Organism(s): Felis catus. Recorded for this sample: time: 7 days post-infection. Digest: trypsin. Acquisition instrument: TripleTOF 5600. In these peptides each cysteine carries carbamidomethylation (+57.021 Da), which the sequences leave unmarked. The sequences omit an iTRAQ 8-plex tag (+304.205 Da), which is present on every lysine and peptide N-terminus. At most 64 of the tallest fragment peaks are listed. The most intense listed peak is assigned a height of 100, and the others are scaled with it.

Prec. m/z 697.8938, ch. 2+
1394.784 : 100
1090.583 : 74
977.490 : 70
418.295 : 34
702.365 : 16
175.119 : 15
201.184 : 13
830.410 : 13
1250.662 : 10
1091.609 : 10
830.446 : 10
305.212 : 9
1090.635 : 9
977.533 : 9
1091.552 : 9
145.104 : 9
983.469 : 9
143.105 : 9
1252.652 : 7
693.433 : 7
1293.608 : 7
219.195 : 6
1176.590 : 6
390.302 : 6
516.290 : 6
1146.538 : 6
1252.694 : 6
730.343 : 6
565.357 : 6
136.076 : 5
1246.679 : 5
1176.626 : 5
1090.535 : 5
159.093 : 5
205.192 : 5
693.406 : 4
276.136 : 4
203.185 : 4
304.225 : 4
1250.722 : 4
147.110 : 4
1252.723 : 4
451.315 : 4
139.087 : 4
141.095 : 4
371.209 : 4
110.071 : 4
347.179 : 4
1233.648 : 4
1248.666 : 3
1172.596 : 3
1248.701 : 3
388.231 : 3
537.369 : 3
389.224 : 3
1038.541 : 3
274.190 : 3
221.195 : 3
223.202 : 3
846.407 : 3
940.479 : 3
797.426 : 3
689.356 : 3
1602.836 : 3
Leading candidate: IFQWQNVR [99%]
PTMs: only the fixed ones
Elemental formula: C58[13C]7H99N18[15N]O15
Monoisotopic mass: 1393.7773 Da
Mass error: -3.1 ppm
Explained intensity: 46%
Protein match: Pregnancy zone protein-like (PZP, A0ABI7YCX2)
Position in protein: 172-179
Neutral mass: 1393.773 Da
Order not fixed by the main ion series: none
Peaks accounted for:
1394.784 : 100 = prec
1090.583 : 74 = unassigned
977.490 : 70 = y7
418.295 : 34 = b1
702.365 : 16 = y5
175.119 : 15 = y1
201.184 : 13 = unassigned
830.410 : 13 = unassigned
1250.662 : 10 = unassigned
1091.609 : 10 = unassigned
830.446 : 10 = unassigned
305.212 : 9 = cleaved tag
1090.635 : 9 = unassigned
977.533 : 9 = unassigned
1091.552 : 9 = unassigned
145.104 : 9 = unassigned
983.469 : 9 = unassigned
143.105 : 9 = unassigned
1252.652 : 7 = unassigned
693.433 : 7 = b3
1293.608 : 7 = unassigned
219.195 : 6 = unassigned
1176.590 : 6 = unassigned
390.302 : 6 = a1
516.290 : 6 = y4
1146.538 : 6 = unassigned
1252.694 : 6 = unassigned
730.343 : 6 = unassigned
565.357 : 6 = b2
136.076 : 5 = unassigned
1246.679 : 5 = unassigned
1176.626 : 5 = unassigned
1090.535 : 5 = unassigned
159.093 : 5 = W immonium
205.192 : 5 = unassigned
693.406 : 4 = unassigned
276.136 : 4 = unassigned
203.185 : 4 = unassigned
304.225 : 4 = unassigned
1250.722 : 4 = unassigned
147.110 : 4 = unassigned
1252.723 : 4 = unassigned
451.315 : 4 = unassigned
139.087 : 4 = unassigned
141.095 : 4 = unassigned
371.209 : 4 = y3-NH3
110.071 : 4 = unassigned
347.179 : 4 = unassigned
1233.648 : 4 = unassigned
1248.666 : 3 = unassigned
1172.596 : 3 = unassigned
1248.701 : 3 = unassigned
388.231 : 3 = y3
537.369 : 3 = a2
389.224 : 3 = unassigned
1038.541 : 3 = unassigned
274.190 : 3 = y2
221.195 : 3 = unassigned
223.202 : 3 = unassigned
846.407 : 3 = unassigned
940.479 : 3 = unassigned
797.426 : 3 = unassigned
689.356 : 3 = unassigned
1602.836 : 3 = unassigned